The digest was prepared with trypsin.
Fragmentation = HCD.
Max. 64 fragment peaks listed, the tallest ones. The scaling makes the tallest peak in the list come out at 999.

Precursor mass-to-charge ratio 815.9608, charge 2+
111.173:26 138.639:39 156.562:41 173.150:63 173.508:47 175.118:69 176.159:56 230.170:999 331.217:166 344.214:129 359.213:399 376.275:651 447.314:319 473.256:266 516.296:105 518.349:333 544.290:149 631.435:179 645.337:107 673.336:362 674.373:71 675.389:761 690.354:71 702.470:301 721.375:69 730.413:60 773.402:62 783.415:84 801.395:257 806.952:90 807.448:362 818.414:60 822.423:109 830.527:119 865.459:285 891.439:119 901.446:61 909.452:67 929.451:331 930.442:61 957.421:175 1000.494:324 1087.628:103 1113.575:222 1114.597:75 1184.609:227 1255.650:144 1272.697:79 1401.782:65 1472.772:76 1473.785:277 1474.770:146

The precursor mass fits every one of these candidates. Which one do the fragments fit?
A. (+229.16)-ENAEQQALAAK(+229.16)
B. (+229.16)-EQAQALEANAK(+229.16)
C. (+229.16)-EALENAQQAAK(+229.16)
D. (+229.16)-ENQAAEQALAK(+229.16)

Option A: (+229.16)-ENAEQQALAAK(+229.16). Matched b and y ions: 18 for A, 6 for B, 8 for C and 9 for D.

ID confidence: near certain
Fragment matches: 230.170 [tag ion] | 331.217 [a(1)] | 359.213 [b(1)] | 376.275 [y(1)] | 447.314 [y(2)] | 473.256 [b(2)] | 516.296 [a(3)] | 518.349 [y(3)] | 544.290 [b(3)] | 631.435 [y(4)] | 645.337 [a(4)] | 673.336 [b(4)] | 702.470 [y(5)] | 773.402 [a(5)] | 801.395 [b(5)] | 806.952 [precursor-H2O 2+] | 807.448 [precursor-NH3 2+] | 830.527 [y(6)] | 929.451 [b(6)] | 1000.494 [b(7)] | 1087.628 [y(8)] | 1113.575 [b(8)] | 1184.609 [b(9)] | 1255.650 [b(10)] | 1272.697 [y(10)]